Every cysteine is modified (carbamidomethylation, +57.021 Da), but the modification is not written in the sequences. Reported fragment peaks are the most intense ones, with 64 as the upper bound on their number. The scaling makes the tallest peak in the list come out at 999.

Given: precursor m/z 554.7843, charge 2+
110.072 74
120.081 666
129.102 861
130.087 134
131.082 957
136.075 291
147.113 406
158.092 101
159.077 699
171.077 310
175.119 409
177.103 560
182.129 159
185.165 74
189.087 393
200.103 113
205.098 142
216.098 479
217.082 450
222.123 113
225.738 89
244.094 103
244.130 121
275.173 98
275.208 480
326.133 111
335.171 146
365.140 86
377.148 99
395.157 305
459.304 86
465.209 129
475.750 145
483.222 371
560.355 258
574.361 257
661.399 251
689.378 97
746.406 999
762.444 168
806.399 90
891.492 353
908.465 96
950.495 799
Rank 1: SAGFGDALDKK
Est. probability: 0.99
Alternatives: n/a
PTMs: none | Calculated mass: 1107.5560 Da | Precursor error: -1.8 ppm | Explained intensity: 61% | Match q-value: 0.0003 | Protein: Pentacotripeptide-repeat region of PRORP domain-containing protein (LOC101259522, A0A3Q7FQP1) | Position in protein: 386-396 | Species: Solanum lycopersicum | Observed mass: 1107.554 Da | Order not fixed by the main ion series: S1-A2, A7-D9
Peak annotations:
147.113: y1
275.208: y2
574.361: y5
689.378: y6
746.406: y7
950.495: y9
475.750: y9^2
159.077: b2
216.098: b3
129.102: y1-H2O
130.087: y1-NH3
131.082: a2
177.103: int GF-CO
205.098: int GF
244.094: int GDA
244.130: int DK
377.148: int GFGD
120.081: immonium F

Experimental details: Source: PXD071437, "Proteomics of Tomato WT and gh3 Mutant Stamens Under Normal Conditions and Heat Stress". In terms of species, the sample is from Solanum lycopersicum. Stamens ground, lysed in SDT buffer, FASP tryptic digestion, nano-UPLC coupled to Q Exactive Plus orbitrap mass spectrometer. Experimental condition: strain: Micro-Tom; material: stamens from 10 mm floral buds. Digested with trypsin.